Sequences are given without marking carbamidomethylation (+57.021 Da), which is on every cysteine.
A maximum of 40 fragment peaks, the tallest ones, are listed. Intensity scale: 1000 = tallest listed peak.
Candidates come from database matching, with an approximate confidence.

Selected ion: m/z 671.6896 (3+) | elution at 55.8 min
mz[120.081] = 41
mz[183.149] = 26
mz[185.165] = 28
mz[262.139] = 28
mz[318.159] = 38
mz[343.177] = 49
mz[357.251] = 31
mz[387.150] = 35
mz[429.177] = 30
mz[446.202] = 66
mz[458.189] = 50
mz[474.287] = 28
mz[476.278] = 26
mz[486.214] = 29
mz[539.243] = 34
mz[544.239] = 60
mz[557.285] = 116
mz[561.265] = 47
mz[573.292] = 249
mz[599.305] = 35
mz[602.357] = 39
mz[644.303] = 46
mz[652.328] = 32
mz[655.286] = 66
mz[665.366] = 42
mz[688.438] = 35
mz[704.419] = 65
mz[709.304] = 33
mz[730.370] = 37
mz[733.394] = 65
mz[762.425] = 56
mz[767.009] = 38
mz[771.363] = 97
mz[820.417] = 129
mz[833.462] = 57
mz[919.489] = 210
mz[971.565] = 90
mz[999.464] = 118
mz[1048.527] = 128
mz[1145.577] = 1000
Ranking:
- IVADGVDVVPEVW[Dioxidation]QVLDK (prob. 40%)
- something unlisted (prob. 60%)
Peak assignments: 262.139 [y2]; 474.287 [y4]; 602.357 [y5]; 820.417 [y6]; 919.489 [y7]; 1048.527 [y8]; 1145.577 [y9]; 573.292 [y9++]; 652.328 [b7-H2O]; 185.165 [a2]; 387.150 [int(DGVD)]; 446.202 [int(VW[Dioxidation]Q)]; 544.239 [int(PEVW[Dioxidation])]; 771.363 [int(PEVW[Dioxidation]QV)]

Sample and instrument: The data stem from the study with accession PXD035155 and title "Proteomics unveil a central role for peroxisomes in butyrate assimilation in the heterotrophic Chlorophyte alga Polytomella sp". organism=Polytomella sp. SAG 198.80. The sample: strain: SAG 198.80; material: cells; medium: HBP medium with butyrate (1 gC/L); time: exponential growth phase. Peptides were produced with trypsin as the protease. Instrument = Q Exactive HF.